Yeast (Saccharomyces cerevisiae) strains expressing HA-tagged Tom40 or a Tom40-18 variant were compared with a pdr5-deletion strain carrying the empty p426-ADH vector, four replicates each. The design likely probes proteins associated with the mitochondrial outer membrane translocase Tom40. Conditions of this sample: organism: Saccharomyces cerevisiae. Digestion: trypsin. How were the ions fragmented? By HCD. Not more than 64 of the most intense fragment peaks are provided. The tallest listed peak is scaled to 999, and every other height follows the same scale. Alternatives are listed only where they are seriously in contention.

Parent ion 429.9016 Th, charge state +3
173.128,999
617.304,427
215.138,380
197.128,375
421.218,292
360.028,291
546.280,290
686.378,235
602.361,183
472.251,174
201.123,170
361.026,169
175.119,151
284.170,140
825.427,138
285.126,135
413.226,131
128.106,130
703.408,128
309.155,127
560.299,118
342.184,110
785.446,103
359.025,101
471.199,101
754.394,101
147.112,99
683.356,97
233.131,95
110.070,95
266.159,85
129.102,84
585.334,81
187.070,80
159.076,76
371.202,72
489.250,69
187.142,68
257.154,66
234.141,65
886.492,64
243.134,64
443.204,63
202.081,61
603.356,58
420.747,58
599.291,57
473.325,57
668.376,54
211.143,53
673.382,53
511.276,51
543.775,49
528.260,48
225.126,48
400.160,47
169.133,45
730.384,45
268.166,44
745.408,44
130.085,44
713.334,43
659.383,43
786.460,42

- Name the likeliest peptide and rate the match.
  1) SLNSTVTITHSK, 99%

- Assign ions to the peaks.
  H immonium 110.070, y1-H2O 129.102, y1-NH3 130.085, y1 147.112, a2 173.128, b2 201.123, y2 234.141, y5-H2O++ 284.170, y3 371.202, y4 472.251, y5 585.334, y6-H2O 668.376, y6 686.378, y7 785.446, y8 886.492

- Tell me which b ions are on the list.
  b2.

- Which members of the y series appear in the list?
  y1, y2, y3, y4, y5, y6, y7 and y8.

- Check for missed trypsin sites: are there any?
  No missed sites.